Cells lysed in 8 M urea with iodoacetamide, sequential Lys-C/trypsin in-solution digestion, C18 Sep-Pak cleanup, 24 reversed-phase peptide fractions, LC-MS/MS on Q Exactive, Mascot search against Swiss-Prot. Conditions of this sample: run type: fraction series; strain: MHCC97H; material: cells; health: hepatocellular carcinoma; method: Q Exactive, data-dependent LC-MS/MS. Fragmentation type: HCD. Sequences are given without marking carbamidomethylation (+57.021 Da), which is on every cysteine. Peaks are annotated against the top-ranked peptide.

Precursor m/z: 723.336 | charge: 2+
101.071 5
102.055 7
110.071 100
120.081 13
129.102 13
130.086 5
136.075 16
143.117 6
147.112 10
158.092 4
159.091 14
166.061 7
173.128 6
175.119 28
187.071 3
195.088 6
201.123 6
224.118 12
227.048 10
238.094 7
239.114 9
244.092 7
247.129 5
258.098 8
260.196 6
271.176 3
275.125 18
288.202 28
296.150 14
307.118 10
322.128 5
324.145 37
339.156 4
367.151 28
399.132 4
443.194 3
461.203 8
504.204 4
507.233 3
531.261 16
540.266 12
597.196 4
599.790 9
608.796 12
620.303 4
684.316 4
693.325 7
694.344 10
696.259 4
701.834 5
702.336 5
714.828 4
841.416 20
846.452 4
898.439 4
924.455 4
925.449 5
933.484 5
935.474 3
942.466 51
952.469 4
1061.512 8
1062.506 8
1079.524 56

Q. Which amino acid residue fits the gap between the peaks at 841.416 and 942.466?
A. The gap equals 101.050 and corresponds to threonine (T), which has a residue mass of 101.048.

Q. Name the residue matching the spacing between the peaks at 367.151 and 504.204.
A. They sit 137.053 apart, and that matches histidine (H) (residue mass 137.059).

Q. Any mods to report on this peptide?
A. Yes, it bears carbamylation on the N-terminus.

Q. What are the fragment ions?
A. 175.119 y1 | 288.202 y2 | 694.344 y5 | 841.416 y6 | 942.466 y7 | 1079.524 y8 | 540.266 y8²⁺ | 608.796 y9²⁺ | 367.151 b2 | 504.204 b3 | 158.092 y1-NH3 | 271.176 y2-NH3 | 924.455 y7-H2O | 1061.512 y8-H2O | 1062.506 y8-NH3 | 531.261 y8-H2O²⁺ | 599.790 y9-H2O²⁺ | 339.156 a2 | 714.828 precursor-NH3²⁺ | 239.114 internal-HT | 244.092 internal-NE | 247.129 internal-HH-CO | 275.125 internal-HH | 102.055 imm(E) | 110.071 imm(H) | 120.081 imm(F) | 136.075 imm(Y) | 159.091 imm(W)

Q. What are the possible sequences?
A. (+43.01)-WHHTFYNELR [99%]